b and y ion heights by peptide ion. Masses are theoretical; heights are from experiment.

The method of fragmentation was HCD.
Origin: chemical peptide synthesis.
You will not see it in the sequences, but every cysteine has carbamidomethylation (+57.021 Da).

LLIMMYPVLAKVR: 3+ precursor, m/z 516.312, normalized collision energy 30
175.119 4 y1
227.175 67 b2
274.187 2 y2
293.705 2 y5++
340.259 9 b3
343.240 2 y6++
391.766 69 y7++
402.282 5 y3
471.300 1 b4
473.298 47 y8++
538.818 27 y9++
586.404 18 y5
604.338 47 y10++
660.880 28 y11++
685.472 9 y6
717.422 3 y12++
765.404 1 b6
782.525 100 y7
945.588 21 y8
1076.629 19 y9
1207.669 4 y10

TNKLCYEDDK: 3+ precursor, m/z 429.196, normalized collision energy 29
147.113 42 y1
216.098 10 b2
262.140 100 y2
309.157 8 b5++
335.140 3 y5++
344.193 2 b3
377.167 36 y3
457.277 9 b4
506.209 39 y4
535.745 27 y8++
592.766 31 y9++
617.308 8 b5
669.273 44 y5
829.303 47 y6
942.387 46 y7

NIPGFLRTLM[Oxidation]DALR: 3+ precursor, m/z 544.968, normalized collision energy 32
175.119 5 y1
228.134 10 b2
359.240 11 y3
474.267 2 y4
496.271 1 y8++
552.813 4 y9++
621.302 1 y5
626.348 7 y10++
654.858 27 y11++
703.385 100 y12++

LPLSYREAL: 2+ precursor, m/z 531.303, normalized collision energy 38
132.102 6 y1
211.144 20 b2
465.756 4 b8++
474.761 10 y8++
488.283 3 y4
651.346 12 y5
738.378 100 y6
851.462 78 y7
930.504 1 b8
948.515 28 y8

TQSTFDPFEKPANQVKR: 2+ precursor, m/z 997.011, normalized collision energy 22
175.119 22 y1
230.114 11 b2
317.146 4 b3
418.193 3 b4
565.262 4 b5
657.370 45 y11++
680.289 97 b6
714.883 5 y12++
788.418 4 y13++
812.474 38 y7
882.457 17 y15++
924.410 3 b8
940.569 25 y8
946.487 4 y16++
1053.452 13 b9
1069.611 5 y9
1181.547 10 b10
1313.732 100 y11
1428.759 7 y12
1818.902 8 b16

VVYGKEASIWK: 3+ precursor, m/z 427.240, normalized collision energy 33
147.113 71 y1
199.144 34 b2
333.192 100 y2
431.245 24 y7++
446.276 12 y3
459.756 36 y8++
533.308 20 y4
541.287 49 y9++
590.822 5 y10++
604.345 33 y5
676.366 1 b6
733.388 50 y6
861.483 10 y7
918.504 36 y8
1081.568 4 y9

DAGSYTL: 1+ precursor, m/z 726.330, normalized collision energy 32
187.071 84 b2
233.150 62 y2
244.093 79 b3
331.125 100 b4
396.213 7 y3
494.188 12 b5
595.236 16 b6

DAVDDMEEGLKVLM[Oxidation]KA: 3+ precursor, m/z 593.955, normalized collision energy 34
187.071 60 b2
218.150 22 y2
286.140 14 b3
365.185 9 y3
401.167 3 b4
438.273 5 y8++
478.269 10 y4
502.794 7 y9++
567.315 8 y10++
577.338 7 y5
632.836 18 y11++
690.349 35 y12++
705.433 10 y6
747.863 100 y13++
797.397 44 y14++
875.538 11 y8
1004.581 8 y9
1133.623 6 y10

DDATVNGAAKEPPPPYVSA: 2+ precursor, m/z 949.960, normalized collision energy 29
231.061 8 b2
302.098 25 b3
403.146 38 b4
502.214 9 b5
536.271 21 y5
585.275 22 b12++
633.324 72 y6
633.802 25 b13++
682.328 25 b14++
730.377 36 y7
827.430 100 y8
861.920 12 b17++
1072.491 58 b11
1155.604 19 y11
1169.543 20 b12
1266.596 15 b13
1283.663 12 y13
1397.706 13 y14

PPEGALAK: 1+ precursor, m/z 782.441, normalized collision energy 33
147.113 8 y1
195.113 13 b2
218.150 13 y2
324.155 29 b3
331.234 17 y3
381.177 24 b4
402.271 9 y4
452.214 90 b5
459.293 37 y5
565.298 90 b6
588.335 15 y6
636.335 58 b7
685.388 100 y7

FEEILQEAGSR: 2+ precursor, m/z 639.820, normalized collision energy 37
175.119 14 y1
262.151 4 y2
277.118 100 b2
319.172 14 y3
390.210 41 y4
406.161 54 b3
519.245 40 b4
647.311 61 y6
760.388 97 b6
873.479 39 y8
1002.521 51 y9
1131.564 9 y10

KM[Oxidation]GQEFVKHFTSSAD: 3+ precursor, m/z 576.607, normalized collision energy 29
134.045 100 y1
205.082 62 y2
276.138 8 b2
292.114 10 y3
295.634 9 b5++
369.168 7 b6++
379.146 6 y4
418.702 5 b7++
461.218 7 b4
551.279 16 b9++
590.260 36 b5
624.813 23 b10++
675.337 34 b11++
698.331 5 y12++
718.853 23 b12++
726.841 9 y13++
737.329 22 b6
762.369 46 b13++
764.321 4 y7
797.888 33 b14++
800.359 18 y14++
836.397 14 b7
892.416 8 y8
964.492 4 b8

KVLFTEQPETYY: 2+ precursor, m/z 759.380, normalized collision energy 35
182.081 69 y1
228.171 9 b2
341.255 22 b3
345.145 71 y2
446.192 13 y3
488.323 27 b4
589.371 19 b5
672.288 24 y5
718.413 32 b6
846.472 100 b7
1072.567 21 b9
1173.615 25 b10

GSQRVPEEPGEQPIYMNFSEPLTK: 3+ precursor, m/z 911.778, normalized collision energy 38
147.113 12 y1
248.160 44 y2
273.119 3 b3
361.245 9 y3
429.220 53 b4
458.297 100 y4
490.743 2 b9++
519.254 3 b10++
528.289 23 b5
583.775 2 b11++
587.340 6 y5
625.342 3 b6
674.372 11 y6
754.384 32 b7
821.440 8 y7
883.427 74 b8
935.483 11 y8
980.480 2 b9
1037.501 10 b10
1066.524 10 y9
1166.544 33 b11
1229.587 7 y10
1294.602 15 b12
1439.724 6 y12